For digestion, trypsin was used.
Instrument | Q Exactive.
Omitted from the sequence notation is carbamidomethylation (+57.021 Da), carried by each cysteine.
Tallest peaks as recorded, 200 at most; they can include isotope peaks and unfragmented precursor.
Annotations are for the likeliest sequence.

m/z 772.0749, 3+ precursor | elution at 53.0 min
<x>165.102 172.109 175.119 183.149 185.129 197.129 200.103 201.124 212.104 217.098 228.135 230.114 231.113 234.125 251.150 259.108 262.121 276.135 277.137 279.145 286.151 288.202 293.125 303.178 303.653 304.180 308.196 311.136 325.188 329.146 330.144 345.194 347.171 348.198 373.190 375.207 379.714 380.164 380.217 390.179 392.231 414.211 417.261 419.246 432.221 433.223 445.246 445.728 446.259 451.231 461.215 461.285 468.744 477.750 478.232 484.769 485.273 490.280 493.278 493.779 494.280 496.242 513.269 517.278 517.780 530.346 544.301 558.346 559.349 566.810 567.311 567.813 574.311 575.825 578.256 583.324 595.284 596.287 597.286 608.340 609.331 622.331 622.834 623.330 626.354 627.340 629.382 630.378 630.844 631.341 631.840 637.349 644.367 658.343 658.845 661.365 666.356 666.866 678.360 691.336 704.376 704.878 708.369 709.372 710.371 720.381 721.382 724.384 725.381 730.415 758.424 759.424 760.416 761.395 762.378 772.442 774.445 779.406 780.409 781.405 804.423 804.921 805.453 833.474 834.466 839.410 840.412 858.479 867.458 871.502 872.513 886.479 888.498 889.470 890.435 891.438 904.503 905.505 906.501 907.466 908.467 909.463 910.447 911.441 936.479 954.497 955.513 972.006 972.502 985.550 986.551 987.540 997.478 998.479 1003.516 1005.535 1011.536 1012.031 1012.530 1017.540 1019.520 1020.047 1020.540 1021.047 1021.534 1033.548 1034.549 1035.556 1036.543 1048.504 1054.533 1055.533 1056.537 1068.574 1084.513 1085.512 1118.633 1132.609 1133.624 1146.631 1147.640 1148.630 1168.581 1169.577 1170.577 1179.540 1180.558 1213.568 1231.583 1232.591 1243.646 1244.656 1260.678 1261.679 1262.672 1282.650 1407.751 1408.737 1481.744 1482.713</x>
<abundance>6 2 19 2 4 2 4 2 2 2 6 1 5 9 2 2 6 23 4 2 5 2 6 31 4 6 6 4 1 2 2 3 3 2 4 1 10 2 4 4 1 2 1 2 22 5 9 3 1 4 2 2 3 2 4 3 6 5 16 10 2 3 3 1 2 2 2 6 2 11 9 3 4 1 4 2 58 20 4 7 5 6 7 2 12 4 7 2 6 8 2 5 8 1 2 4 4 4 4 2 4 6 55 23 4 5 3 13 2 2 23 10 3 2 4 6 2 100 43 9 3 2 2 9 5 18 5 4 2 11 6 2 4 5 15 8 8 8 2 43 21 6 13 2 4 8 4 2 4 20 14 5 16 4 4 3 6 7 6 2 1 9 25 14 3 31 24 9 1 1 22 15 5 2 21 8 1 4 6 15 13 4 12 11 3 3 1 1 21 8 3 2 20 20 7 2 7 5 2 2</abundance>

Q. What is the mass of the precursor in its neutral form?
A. 2313.203 Da, calculated as (m/z − 1.00728) × 3.

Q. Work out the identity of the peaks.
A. y1 at 175.119, y2 at 303.178, y3 at 432.221, y4 at 595.284, y5 at 708.369, y6 at 779.406, y7 at 907.466, y8 at 1054.533, y9 at 1168.581, y12 at 1481.744, y17++ at 1020.047, b3 at 276.135, b4 at 373.190, b6 at 583.324, b7 at 720.381, b8 at 833.474, b9 at 904.503, b10 at 1033.548, b10++ at 517.278, b11 at 1146.631, b12 at 1260.678, b12++ at 630.844, b13 at 1407.751, b13++ at 704.376, y2-NH3 at 286.151, y3-H2O at 414.211, y4-NH3 at 578.256, y5-NH3 at 691.336, y6-H2O at 761.395, y6-NH3 at 762.378, y7-NH3 at 890.435, y7-NH3++ at 445.728, y17-NH3++ at 1011.536, b12-NH3 at 1243.646, b12-NH3++ at 622.331, a4 at 345.194, a11 at 1118.633, internal QA-CO at 172.109, internal LA at 185.129, internal QA at 200.103, internal IN at 228.135, internal NF-CO at 234.125, internal IH at 251.150, internal NF at 262.121, internal PPI at 308.196, internal FQA at 347.171, internal NFQ at 390.179, internal HLAE at 451.231, internal NFQA at 461.215, internal PIHL at 461.285, internal PPIHLA at 629.382, internal PIHLAE at 661.365, b3 M+1 at 277.137, y2 M+1 at 304.180, y3 M+1 at 433.223, b10++ M+1 at 517.780, y4 M+1 at 596.287, y4 M+2 at 597.286, b12-NH3++ M+1 at 622.834, b12-NH3++ M+2 at 623.330, b12++ M+1 at 631.341, b12++ M+2 at 631.840, b13++ M+1 at 704.878, y5 M+1 at 709.372, y5 M+2 at 710.371, b7 M+1 at 721.382, y6 M+1 at 780.409, y7-NH3 M+1 at 891.438, b9 M+1 at 905.505, b9 M+2 at 906.501, y7 M+1 at 908.467, y7 M+2 at 909.463, y17-NH3++ M+1 at 1012.031, y17-NH3++ M+2 at 1012.530, b10 M+1 at 1034.549, b10 M+2 at 1035.556, y8 M+1 at 1055.533, y8 M+2 at 1056.537, b11 M+1 at 1147.640, y9 M+1 at 1169.577, y9 M+2 at 1170.577, b12-NH3 M+1 at 1244.656, b12 M+1 at 1261.679, b12 M+2 at 1262.672

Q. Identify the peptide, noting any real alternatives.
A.
- AGFPPIHLAEINFQALYEQR | 99%
Probable second peptide in the scan: QTVTTLPGSSIFSSADSFAMIR, 3+, precursor 772.73. Ions: b2 at 230.114, y2 at 288.202, y3 at 419.246, y4 at 490.280, y5 at 637.349, b6 at 644.367, y6 at 724.384, y7 at 839.410, y8 at 910.447, b10 at 972.502, y9 at 997.478, y10 at 1084.513, y11 at 1231.583